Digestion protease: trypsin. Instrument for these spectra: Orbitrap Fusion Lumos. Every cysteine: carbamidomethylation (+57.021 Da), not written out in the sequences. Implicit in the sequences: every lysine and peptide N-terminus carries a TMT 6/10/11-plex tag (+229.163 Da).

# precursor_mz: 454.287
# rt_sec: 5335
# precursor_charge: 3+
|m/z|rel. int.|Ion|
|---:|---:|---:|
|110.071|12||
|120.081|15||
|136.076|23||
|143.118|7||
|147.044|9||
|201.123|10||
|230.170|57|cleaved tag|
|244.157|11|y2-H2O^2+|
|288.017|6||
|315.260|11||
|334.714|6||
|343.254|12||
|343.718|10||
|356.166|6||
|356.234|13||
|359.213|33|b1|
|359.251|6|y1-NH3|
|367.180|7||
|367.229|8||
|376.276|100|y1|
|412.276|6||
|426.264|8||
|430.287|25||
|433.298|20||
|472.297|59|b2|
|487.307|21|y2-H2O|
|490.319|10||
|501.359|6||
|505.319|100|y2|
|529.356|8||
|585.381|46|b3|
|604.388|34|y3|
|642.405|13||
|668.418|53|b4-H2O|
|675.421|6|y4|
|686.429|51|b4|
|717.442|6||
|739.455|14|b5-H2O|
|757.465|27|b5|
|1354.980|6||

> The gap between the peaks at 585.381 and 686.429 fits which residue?
The distance between the peaks is 101.048, which fits the residue mass of threonine (T), 101.048.

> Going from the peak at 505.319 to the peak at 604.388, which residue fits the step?
The spacing of 99.069 matches valine (V), whose residue mass is 99.068.

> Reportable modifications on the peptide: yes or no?
No reportable modification.

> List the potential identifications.
ELLTAVEK, probability 0.99

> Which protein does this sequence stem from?
Kynurenine 3-monooxygenase (KMO, A0ABI7WF44), residues 117 to 124.

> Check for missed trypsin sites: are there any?
None.

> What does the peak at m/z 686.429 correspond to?
Ion b4 is the peak at m/z 686.429: the first 4 residues (ELLT), charge 1+.

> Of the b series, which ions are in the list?
b1, b2, b3, b4 and b5.